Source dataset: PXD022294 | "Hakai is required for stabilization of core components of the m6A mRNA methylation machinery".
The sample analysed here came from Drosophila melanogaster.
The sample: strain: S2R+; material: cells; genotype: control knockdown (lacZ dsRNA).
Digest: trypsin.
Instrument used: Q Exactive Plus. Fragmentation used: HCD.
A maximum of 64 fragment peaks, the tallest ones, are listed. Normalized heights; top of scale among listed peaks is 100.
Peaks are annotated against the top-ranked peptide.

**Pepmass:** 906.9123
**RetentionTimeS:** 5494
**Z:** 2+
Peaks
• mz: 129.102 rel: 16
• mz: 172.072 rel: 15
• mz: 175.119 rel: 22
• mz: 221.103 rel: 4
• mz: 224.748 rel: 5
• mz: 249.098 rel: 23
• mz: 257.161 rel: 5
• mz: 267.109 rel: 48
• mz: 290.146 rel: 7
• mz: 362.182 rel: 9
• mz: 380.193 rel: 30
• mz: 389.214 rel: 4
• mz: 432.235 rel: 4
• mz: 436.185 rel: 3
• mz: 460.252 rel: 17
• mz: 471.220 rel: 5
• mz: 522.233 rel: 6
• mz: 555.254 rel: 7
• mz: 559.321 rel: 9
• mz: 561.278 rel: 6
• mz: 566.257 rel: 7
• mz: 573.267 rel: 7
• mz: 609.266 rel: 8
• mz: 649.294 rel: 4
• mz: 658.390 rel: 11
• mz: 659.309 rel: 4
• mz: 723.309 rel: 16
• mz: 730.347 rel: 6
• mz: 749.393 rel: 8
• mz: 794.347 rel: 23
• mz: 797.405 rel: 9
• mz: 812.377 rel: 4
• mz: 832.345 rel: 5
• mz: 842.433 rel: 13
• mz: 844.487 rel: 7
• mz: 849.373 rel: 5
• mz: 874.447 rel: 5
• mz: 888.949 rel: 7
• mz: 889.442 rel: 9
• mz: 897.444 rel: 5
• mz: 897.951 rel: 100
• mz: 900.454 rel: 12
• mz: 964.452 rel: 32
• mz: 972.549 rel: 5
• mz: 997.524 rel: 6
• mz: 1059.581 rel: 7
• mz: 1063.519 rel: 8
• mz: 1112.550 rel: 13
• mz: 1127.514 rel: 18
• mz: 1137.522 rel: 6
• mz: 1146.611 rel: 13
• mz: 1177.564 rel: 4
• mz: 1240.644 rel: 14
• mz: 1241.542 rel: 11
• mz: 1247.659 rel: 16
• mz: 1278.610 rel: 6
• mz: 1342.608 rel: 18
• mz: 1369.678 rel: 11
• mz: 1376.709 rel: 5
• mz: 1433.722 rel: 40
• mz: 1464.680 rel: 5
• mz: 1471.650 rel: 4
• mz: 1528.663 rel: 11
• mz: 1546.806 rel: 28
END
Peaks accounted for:
172.072,b2
175.119,y1
257.161,a3
436.185,internal TNYG
471.220,b5
522.233,y4
555.254,y10-H2O(2+)
609.266,y5
659.309,y6-CH4SO
723.309,y6
730.347,y7-CH4SO
794.347,y7
812.377,y15-H2O(2+)
832.345,b8-NH3
849.373,b8
900.454,y9-CH4SO
964.452,y9
1063.519,y10-CH4SO
1127.514,y10
1177.564,y11-CH4SO
1278.610,y12-CH4SO
1342.608,y12
1464.680,y14-CH4SO
1471.650,y13
1528.663,y14
Possible peptides: {"GNIGQ(+0.98)TNYGLANSAM(+15.99)ER": "secure, 99%"}
Theoretical neutral mass: 1811.8108 Da | Mass error: -0.4 ppm | Explained intensity: 31% | Cleavages seen: 11 of 16 | Protein: Fatty acid synthase (FASN1, B7Z001) | Location: 2056-2072 | Taxon: Drosophila melanogaster